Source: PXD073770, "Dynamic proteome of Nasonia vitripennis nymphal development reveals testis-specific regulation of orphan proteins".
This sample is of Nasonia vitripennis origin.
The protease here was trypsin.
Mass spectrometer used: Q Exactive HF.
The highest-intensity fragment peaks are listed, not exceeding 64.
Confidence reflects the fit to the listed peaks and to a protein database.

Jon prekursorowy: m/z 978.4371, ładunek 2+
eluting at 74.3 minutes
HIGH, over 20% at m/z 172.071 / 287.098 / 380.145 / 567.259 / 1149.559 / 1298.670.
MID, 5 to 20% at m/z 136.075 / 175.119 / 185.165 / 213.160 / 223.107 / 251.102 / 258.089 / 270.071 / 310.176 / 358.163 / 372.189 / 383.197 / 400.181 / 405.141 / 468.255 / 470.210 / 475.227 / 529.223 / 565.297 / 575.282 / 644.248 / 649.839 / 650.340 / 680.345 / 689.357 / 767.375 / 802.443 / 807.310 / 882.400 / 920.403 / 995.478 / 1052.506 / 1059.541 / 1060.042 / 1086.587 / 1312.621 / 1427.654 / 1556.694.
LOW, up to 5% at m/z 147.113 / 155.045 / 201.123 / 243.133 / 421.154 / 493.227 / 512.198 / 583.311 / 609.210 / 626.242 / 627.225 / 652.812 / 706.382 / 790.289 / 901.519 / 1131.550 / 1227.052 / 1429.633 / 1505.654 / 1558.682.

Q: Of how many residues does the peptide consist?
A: Residues: 17.

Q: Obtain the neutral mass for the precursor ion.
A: Multiplying (m/z − 1.00728) by 2 gives a neutral mass of 1954.860 Da.

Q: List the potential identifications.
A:
  NGDIEDYPGLDSLPC(cam)YK (prob. 0.99)

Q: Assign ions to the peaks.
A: [(147.113, "y1"), (310.176, "y2"), (470.210, "y3"), (567.259, "y4"), (680.345, "y5"), (767.375, "y6"), (882.400, "y7"), (995.478, "y8"), (1052.506, "y9"), (1149.559, "y10"), (575.282, "y10++"), (1312.621, "y11"), (1427.654, "y12"), (1556.694, "y13"), (172.071, "b2"), (287.098, "b3"), (400.181, "b4"), (529.223, "b5"), (644.248, "b6"), (807.310, "b7"), (1131.550, "y10-H2O"), (155.045, "b2-NH3"), (270.071, "b3-NH3"), (512.198, "b5-NH3"), (626.242, "b6-H2O"), (627.225, "b6-NH3"), (790.289, "b7-NH3"), (372.189, "a4"), (201.123, "int SL"), (243.133, "int IE"), (258.089, "int PC(cam)"), (358.163, "int DIE"), (421.154, "int PC(cam)Y"), (583.311, "int PGLDSL"), (136.075, "Imm-Y")]